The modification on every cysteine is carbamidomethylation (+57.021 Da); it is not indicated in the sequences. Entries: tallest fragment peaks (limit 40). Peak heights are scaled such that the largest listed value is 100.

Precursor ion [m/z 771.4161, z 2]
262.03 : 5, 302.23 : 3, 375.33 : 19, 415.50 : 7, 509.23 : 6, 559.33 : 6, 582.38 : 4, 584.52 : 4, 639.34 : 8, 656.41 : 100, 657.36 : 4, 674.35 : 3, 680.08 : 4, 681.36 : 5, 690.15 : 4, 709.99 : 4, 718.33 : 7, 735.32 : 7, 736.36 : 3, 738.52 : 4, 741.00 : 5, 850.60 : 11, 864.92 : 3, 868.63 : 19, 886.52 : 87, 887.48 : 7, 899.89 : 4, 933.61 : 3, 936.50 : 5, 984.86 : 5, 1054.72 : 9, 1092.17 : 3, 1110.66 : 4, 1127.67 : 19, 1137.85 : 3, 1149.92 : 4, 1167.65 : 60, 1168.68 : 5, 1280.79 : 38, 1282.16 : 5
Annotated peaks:
* 262.03 = y(2)
* 302.23 = b(3)
* 375.33 = y(3)
* 559.33 = y(5)
* 582.38 = b(6)-NH3
* 639.34 = y(6)-NH3
* 656.41 = y(6)
* 657.36 = y(6) iso1
* 738.52 = y(7)-NH3
* 868.63 = b(9)-H2O
* 886.52 = b(9)
* 887.48 = b(9) iso1
* 1054.72 = b(11)
* 1110.66 = y(11)-NH3
* 1127.67 = y(11)
* 1167.65 = b(12)
* 1168.68 = b(12) iso1
* 1280.79 = b(13)
Suggested sequence: MGLLPSTSVPAIINE
Confidence: confident, 99%
Modified residues: none
Molecular formula: C68H116N16O22S
Calculated monoisotopic mass: 1540.8171 Da
Mass error: +0.4 ppm
Share of listed intensity explained: 79%
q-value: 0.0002
Organism: Schizosaccharomyces pombe
Precursor neutral mass: 1540.818 Da
Order not shown by the fragments: M1-L3, P5-V9, N14-E15

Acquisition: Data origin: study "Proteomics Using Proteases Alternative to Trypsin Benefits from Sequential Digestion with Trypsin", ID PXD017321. Material from Schizosaccharomyces pombe OY26 was analysed. Setup: LTQ Orbitrap Elite, CID. Fragment m/z values are accurate only to about 0.5.